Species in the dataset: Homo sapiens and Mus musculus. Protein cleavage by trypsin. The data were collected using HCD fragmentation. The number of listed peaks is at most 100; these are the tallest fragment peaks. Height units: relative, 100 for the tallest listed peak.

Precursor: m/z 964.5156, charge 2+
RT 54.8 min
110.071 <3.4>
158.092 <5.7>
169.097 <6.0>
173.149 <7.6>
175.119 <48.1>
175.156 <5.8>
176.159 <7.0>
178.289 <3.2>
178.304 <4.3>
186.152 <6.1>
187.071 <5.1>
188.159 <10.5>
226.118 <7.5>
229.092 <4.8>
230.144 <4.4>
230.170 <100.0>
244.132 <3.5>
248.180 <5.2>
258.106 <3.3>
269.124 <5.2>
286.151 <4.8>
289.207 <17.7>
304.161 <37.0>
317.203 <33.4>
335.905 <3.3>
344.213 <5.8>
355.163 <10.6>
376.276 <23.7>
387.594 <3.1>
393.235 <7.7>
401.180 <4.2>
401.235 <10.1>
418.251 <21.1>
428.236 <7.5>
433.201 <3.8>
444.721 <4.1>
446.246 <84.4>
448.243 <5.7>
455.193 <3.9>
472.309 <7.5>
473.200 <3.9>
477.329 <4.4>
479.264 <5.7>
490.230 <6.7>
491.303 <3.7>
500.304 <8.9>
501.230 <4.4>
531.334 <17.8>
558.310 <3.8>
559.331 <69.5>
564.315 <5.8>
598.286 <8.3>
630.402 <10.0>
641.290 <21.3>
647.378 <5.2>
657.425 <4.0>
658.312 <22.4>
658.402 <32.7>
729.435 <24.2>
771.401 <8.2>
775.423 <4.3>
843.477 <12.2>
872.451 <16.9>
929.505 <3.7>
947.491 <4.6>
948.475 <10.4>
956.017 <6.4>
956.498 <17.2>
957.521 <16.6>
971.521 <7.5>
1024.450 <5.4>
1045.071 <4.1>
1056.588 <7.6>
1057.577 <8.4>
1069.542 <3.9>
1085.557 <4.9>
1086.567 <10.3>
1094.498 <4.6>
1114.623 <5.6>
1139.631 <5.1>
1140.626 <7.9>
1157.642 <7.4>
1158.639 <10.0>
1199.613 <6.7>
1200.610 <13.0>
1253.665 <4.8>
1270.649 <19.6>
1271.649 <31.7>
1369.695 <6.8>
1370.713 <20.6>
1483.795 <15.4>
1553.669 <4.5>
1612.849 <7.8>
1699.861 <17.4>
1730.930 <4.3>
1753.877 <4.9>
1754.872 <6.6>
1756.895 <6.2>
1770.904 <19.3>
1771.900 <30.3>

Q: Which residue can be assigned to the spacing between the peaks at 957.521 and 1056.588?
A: The difference is 99.067, which corresponds to valine (V), residue mass 99.068.

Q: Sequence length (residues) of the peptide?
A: 16 residues.

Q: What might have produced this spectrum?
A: (tmt)-SELVANNVTLPAGEQ(deam)R (very strong, 99%)

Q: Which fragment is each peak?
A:
m/z 175.12: y1
m/z 304.16: y2
m/z 433.20: y3
m/z 490.23: y4
m/z 658.31: y6
m/z 771.40: y7
m/z 872.45: y8
m/z 971.52: y9
m/z 1085.56: y10
m/z 1199.61: y11
m/z 1270.65: y12
m/z 1369.70: y13
m/z 317.20: b1
m/z 446.25: b2
m/z 559.33: b3
m/z 658.40: b4
m/z 729.44: b5
m/z 843.48: b6
m/z 957.52: b7
m/z 1056.59: b8
m/z 1157.64: b9
m/z 158.09: y1-NH3
m/z 286.15: y2-H2O
m/z 473.20: y4-NH3
m/z 641.29: y6-NH3
m/z 428.24: b2-H2O
m/z 1139.63: b9-H2O
m/z 1140.63: b9-NH3
m/z 289.21: a1
m/z 418.25: a2
m/z 531.33: a3
m/z 630.40: a4
m/z 956.02: prec-NH3++
m/z 169.10: internal PA
m/z 187.07: internal GE
m/z 226.12: internal PAG
m/z 229.09: internal NN
m/z 258.11: internal AGE
m/z 355.16: internal PAGE
m/z 230.17: cleaved tag
m/z 1158.64: b9 isotope

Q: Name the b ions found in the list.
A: b1, b2, b3, b4, b5, b6, b7, b8 and b9.

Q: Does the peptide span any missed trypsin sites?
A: Zero.

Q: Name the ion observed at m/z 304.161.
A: Identity of m/z 304.161: y2 - the last 2 residues (QR), charge 1+.

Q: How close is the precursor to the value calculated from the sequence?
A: The calculated m/z equals 964.5180; accordingly, the error equals -2.4 ppm.